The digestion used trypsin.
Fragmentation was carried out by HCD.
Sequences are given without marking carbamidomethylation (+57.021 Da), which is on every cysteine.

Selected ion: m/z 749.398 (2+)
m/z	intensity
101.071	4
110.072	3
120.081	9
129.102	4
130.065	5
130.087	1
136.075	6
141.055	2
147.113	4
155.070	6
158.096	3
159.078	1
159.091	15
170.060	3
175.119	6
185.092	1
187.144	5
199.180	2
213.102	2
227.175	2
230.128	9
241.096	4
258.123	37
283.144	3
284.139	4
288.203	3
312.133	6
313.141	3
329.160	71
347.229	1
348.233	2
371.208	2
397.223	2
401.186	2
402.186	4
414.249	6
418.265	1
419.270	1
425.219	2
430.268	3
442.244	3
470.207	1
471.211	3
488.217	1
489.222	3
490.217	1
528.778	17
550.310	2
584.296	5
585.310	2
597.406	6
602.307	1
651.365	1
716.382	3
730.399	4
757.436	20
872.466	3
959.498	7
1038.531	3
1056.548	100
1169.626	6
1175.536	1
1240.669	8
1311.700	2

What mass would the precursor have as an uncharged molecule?
Applying (m/z − 1.00728) × 2 yields 1496.781 Da.

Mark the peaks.
175.119 y1 +R | 288.203 y2 +L | 597.406 y5 +PLV | 757.436 y6 +C | 872.466 y7 +D | 959.498 y8 +S | 1056.548 y9 +P | 528.778 y9(2+) | 1169.626 y10 +L | 1240.669 y11 +A | 1311.700 y12 +A | 258.123 b2 +WA | 329.160 b3 +A | 442.244 b4 +L | 1038.531 y9-H2O | 230.128 a2 | 414.249 a4 | 185.092 int(PS) | 159.091 W immonium

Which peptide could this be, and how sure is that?
WAALPSDCPLVLR, secure

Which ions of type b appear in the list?
b2, b3 and b4.